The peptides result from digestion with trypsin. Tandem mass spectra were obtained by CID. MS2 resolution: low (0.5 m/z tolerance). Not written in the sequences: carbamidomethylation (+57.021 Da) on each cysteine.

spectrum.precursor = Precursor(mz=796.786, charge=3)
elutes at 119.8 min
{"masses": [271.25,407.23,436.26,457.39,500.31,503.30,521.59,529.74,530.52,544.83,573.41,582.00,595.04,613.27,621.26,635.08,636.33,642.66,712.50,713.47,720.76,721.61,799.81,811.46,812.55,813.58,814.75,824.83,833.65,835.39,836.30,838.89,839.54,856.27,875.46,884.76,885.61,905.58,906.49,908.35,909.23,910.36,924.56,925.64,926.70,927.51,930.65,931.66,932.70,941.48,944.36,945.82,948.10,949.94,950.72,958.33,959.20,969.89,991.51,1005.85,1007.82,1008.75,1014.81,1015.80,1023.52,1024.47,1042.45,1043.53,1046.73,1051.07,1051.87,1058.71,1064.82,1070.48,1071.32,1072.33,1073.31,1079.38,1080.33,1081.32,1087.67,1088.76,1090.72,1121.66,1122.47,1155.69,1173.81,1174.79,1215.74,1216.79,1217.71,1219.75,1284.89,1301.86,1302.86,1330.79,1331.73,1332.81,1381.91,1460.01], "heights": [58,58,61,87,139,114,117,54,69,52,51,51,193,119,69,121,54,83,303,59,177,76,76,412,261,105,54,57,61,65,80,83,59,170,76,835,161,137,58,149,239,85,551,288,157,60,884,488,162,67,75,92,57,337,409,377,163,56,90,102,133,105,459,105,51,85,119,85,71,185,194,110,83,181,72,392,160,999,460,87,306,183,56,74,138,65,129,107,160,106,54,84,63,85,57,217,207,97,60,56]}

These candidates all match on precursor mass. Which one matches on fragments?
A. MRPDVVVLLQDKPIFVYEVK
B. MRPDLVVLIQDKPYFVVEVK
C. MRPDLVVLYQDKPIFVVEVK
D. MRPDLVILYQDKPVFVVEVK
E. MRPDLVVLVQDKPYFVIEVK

Option C.

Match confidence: 0.99
Fragment assignments:
573.41 → y5
833.65 → y7
930.65 → y8
1058.71 → y9
1173.81 → y10
1301.86 → y11
1051.07 → y18 2+
500.31 → b4
613.27 → b5
712.50 → b6
811.46 → b7
924.56 → b8
1087.67 → b9
1215.74 → b10
1330.79 → b11
958.33 → b16 2+
1007.82 → b17 2+
1072.33 → b18 2+
1121.66 → b19 2+
271.25 → b2-NH3
713.47 → b6 13C
812.55 → b7 13C
925.64 → b8 13C
931.66 → y8 13C
1088.76 → b9 13C
1174.79 → y10 13C
1216.79 → b10 13C
1302.86 → y11 13C
1331.73 → b11 13C